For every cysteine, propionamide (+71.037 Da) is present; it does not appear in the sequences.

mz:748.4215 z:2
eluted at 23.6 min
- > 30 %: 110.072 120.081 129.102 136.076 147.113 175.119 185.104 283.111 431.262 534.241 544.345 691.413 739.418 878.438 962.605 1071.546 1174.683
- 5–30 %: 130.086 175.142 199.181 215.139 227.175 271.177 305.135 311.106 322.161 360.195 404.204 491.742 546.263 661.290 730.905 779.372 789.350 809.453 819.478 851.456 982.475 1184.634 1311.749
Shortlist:
- (fo)-RHPDYSVVLLLR - low
Labelled peaks: 175.12: y1 | 962.61: y8 | 1174.68: y10 | 1311.75: y11 | 185.10: b1 | 322.16: b2 | 534.24: b4 | 982.48: b8 | 491.74: b8++ | 271.18: y2-NH3 | 305.14: b2-NH3 | 739.42: p-H2O++ | 199.18: int. LL-CO | 227.18: int. LL | 110.07: immonium H | 136.08: immonium Y

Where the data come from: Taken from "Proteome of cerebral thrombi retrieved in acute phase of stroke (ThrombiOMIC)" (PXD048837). Species of origin: Homo sapiens. Conditions of this sample: material: cerebral thrombus; clinical group: acute ischemic stroke with large vessel occlusion; treatment: mechanical thrombectomy; extract: gel portion 130-40 kDa, in-gel tryptic digest. Proteins were subjected to digestion with trypsin. Tandem mass spectra were obtained on Q Exactive by means of HCD fragmentation.